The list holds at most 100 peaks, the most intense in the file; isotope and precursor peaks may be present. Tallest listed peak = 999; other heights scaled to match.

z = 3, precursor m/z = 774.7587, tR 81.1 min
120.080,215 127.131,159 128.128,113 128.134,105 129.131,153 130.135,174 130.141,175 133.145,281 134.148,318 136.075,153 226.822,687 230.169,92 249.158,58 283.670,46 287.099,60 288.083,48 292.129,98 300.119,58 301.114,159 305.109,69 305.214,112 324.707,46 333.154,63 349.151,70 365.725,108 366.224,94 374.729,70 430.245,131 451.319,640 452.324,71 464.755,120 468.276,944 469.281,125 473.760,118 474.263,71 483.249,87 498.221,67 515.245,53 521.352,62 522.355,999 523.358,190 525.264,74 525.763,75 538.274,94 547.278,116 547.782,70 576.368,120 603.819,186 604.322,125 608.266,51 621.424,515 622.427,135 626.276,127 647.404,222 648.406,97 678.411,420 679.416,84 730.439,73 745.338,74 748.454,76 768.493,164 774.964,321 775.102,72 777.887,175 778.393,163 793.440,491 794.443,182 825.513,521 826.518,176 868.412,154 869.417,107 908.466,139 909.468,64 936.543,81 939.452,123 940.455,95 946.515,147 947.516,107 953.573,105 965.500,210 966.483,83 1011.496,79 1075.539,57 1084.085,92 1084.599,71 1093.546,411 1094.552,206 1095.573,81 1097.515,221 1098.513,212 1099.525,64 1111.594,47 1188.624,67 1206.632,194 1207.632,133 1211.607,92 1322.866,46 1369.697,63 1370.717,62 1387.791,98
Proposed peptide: [TMTpro]-YPLDN[Deamidated]GQLYQGFVAK[TMTpro]
Probability: 99%
Formula: C96[13C]14H166N20[15N]4O30 | Precursor error: -0.4 ppm | Share of listed intensity explained: 60% | Species: Bdellovibrio bacteriovorus | Measured neutral mass: 2321.254 Da | Residues the ladder does not order: P2-L3, G6-Q7
Ions assigned: 451.319: y1; 522.355: y2; 621.424: y3; 768.493: y4; 825.513: y5; 953.573: y6; 468.276: b1; 678.411: b3; 793.440: b4; 908.466: b5; 1093.546: b7; 1206.632: b8; 1369.697: b9; 936.543: y6-NH3; 1075.539: b7-H2O; 1188.624: b8-H2O; 288.083: int DN[Deamidated]G; 292.129: int YQ; 301.114: int N[Deamidated]GQ; 333.154: int QGF; 349.151: int YQG; 498.221: int PLDN[Deamidated]G; 626.276: int PLDN[Deamidated]GQ; 120.080: imm. F; 136.075: imm. Y; 305.214: whole tag; 127.131: reporter ion; 128.128: reporter ion; 128.134: reporter ion; 129.131: reporter ion; 130.135: reporter ion; 130.141: reporter ion; 133.145: reporter ion; 134.148: reporter ion; 452.324: y1 M+1; 469.281: b1 M+1; 523.358: y2 M+1; 622.427: y3 M+1; 679.416: b3 M+1; 794.443: b4 M+1; 826.518: y5 M+1; 909.468: b5 M+1; 1094.552: b7 M+1; 1207.632: b8 M+1

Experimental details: Protease: trypsin. Instrument | Orbitrap Fusion Lumos.